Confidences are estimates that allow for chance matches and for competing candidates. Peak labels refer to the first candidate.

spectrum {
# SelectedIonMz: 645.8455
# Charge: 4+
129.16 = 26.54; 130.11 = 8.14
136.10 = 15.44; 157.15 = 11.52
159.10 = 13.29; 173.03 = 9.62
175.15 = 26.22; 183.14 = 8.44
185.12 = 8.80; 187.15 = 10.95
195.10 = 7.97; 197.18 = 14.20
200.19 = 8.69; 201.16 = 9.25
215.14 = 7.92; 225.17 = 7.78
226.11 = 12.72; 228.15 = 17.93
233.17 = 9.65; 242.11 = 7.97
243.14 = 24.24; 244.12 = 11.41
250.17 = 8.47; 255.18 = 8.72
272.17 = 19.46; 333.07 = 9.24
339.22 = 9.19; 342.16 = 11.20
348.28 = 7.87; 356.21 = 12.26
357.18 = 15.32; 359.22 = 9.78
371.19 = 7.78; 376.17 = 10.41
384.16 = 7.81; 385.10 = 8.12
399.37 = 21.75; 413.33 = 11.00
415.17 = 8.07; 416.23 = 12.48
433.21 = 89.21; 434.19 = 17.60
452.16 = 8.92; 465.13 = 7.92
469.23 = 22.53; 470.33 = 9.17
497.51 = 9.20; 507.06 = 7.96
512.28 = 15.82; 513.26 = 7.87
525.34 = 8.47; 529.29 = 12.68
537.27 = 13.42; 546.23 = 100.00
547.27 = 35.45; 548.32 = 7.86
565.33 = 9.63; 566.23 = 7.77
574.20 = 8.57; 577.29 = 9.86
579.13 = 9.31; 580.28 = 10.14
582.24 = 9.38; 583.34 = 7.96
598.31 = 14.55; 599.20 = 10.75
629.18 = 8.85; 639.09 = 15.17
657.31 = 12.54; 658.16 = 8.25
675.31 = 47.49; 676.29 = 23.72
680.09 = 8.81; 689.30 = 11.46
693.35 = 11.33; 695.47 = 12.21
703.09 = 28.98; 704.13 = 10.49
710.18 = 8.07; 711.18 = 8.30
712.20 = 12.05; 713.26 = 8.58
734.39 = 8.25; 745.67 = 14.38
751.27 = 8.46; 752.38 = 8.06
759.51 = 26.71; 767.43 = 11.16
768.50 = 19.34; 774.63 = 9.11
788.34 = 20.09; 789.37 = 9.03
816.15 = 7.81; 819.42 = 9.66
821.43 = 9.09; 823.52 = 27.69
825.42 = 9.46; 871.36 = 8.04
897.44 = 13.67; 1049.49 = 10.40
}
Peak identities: y1 at 175.15, y3 at 376.17, y4 at 433.21, y5 at 546.23, y6 at 675.31, y7 at 788.34, b2 at 228.15, b3 at 356.21, b4 at 469.23, b5 at 598.31, b7 at 825.42, b7^2+ at 413.33, b11^2+ at 639.09, b12^2+ at 703.09, b13^2+ at 759.51, b14^2+ at 823.52, y4-H2O at 415.17, y6-H2O at 657.31, b3-NH3 at 339.22, y4 M+1 at 434.19, b4 M+1 at 470.33, y5 M+1 at 547.27, y6 M+1 at 676.29, y7 M+1 at 789.37
Top candidate: INKIENISNLHQLQM[+15.9949]LELGSNR (0.98)
Modified residues: oxidation on M15 | Formula: C109H186N34O36S | Theoretical neutral mass: 2579.3490 Da | Mass error: +1.5 ppm | Explained intensity: 43% | Species: Mus musculus | Observed mass: 2579.353 Da

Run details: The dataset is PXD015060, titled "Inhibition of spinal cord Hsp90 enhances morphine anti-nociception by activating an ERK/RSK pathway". Biological source: Mus musculus. The mass spectrometer was Orbitrap Fusion Lumos. Fragments were measured at unit resolution, so match them within 0.5 m/z.